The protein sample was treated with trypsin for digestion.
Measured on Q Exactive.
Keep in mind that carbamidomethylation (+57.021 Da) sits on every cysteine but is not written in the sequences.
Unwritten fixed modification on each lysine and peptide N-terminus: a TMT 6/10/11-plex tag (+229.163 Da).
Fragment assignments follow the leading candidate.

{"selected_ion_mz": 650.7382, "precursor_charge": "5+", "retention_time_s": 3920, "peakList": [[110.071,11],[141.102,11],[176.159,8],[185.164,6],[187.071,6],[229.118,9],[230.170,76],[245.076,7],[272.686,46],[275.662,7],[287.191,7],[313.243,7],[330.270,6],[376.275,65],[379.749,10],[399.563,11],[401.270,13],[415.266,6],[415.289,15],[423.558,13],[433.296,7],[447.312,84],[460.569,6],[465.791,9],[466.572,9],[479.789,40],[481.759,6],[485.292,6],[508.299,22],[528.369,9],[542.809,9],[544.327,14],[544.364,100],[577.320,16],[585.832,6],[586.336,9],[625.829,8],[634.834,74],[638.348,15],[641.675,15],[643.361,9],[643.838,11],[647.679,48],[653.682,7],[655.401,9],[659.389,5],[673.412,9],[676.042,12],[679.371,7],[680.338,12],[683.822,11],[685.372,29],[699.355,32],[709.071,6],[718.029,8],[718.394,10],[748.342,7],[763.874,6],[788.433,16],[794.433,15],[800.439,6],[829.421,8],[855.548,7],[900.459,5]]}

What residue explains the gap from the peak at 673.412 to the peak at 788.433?
The gap equals 115.021 and corresponds to aspartate (D), which has a residue mass of 115.027.

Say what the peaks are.
376.275 is y1 +K; 447.312 is y2 +A; 544.364 is y3 +P; 272.686 is y3++; 673.412 is y4 +E; 788.433 is y5 +D; 379.749 is b3++ +KGN; 415.266 is b4++ +A; 479.789 is b5++ +E; 508.299 is b6++ +G; 655.401 is y4-H2O; 542.809 is b7-H3PO4++; 683.822 is b9-H3PO4++; 748.342 is b10-H3PO4++; 528.369 is int. GKL; 544.327 is int. EGK; 230.170 is tag ion

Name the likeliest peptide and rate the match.
1. KGNAEGS[+79.9663]S[+79.9663]DEEGKLVIDEPAK	0.98

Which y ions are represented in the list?
y1, y2, y3, y4 and y5.

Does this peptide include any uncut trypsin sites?
Cleavage did not occur after K1 and K13; the total is 2.

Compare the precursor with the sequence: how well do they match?
Calc. m/z 650.7351, error +4.8 ppm.

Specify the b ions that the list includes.
b3, b4, b5 and b6.